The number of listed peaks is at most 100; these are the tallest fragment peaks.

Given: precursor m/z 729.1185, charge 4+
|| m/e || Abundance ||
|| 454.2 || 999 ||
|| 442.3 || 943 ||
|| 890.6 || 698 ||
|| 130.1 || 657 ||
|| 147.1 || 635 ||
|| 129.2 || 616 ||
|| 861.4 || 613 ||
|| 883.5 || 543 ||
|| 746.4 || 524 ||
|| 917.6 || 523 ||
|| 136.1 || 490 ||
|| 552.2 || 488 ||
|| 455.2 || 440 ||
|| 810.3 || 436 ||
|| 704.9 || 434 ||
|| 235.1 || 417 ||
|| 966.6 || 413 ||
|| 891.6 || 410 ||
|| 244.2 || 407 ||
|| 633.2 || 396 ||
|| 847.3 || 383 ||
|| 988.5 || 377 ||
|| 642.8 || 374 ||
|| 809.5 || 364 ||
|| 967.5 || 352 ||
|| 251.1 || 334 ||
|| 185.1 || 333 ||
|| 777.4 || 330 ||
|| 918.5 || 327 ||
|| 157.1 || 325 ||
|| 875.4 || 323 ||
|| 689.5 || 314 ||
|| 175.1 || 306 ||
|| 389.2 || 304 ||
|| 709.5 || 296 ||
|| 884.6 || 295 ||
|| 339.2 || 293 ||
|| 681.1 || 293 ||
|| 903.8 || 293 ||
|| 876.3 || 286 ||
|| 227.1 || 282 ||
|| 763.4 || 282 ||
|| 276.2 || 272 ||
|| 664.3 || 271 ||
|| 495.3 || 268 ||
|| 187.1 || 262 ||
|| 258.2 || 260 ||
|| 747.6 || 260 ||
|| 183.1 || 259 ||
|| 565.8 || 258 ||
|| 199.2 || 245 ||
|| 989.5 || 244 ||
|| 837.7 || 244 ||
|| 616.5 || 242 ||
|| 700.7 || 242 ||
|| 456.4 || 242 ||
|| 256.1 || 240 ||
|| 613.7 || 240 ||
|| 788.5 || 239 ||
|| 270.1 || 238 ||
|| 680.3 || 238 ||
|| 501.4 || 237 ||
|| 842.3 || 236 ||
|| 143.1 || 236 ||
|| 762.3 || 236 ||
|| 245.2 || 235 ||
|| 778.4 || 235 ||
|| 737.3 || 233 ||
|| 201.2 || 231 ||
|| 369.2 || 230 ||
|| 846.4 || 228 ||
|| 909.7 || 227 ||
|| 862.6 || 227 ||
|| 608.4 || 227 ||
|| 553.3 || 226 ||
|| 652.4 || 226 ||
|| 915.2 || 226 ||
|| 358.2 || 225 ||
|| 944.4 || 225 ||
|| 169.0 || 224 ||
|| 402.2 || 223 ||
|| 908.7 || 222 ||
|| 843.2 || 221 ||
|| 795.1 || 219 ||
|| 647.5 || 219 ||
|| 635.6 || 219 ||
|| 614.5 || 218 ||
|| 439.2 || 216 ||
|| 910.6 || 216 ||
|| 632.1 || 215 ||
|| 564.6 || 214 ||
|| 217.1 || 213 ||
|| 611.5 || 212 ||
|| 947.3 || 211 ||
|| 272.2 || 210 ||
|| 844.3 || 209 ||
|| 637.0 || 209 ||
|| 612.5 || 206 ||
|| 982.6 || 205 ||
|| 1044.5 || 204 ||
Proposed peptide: RLS(ph)DPLLLPHHDETGGLVHLEDLEK (very high)
PTMs: phosphorylation on S3
Theoretical neutral mass: 2912.4433 Da
Mass error: +0.5 ppm
Intensity explained: 38%
From protein: Protein phosphatase Slingshot homolog 1 (Ssh1, Q76I79)
Residues: 514-538
Species: Mus musculus
Peaks accounted for:
| m/z | ion |
|---|---|
| 129.2 | a1 or y1-H2O |
| 147.1 | y1 |
| 270.1 | b2 |
| 276.2 | y2 |
| 339.2 | b3-H3PO4 |
| 389.2 | y3 |
| 442.3 | y7 2+ |
| 454.2 | b4-H3PO4 |
| 552.2 | b4 |
| 553.3 | b4 isotope |
| 633.2 | y5 |
| 642.8 | y17 3+ |
| 664.3 | b6-H3PO4 |
| 680.3 | b11 2+ or y18 3+ |
| 704.9 | prec-H3PO4 4+ |
| 746.4 | y6 |
| 762.3 | b6 |
| 777.4 | b7-H3PO4 |
| 846.4 | y15 2+ |
| 875.4 | b7 |
| 883.5 | y7 |
| 884.6 | y7 isotope |
| 890.6 | b8-H3PO4 or b24-H3PO4 3+ |
| 915.2 | y16 2+ |
| 917.6 | b17-H3PO4 2+ |
| 966.6 | b17 2+ |
| 982.6 | y8 |
| 988.5 | b8 |
| 989.5 | b8 isotope |

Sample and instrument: This one is from Mus musculus. What were the spectra measured on? Orbitrap Fusion Lumos. Fragment tolerance: 0.5 m/z.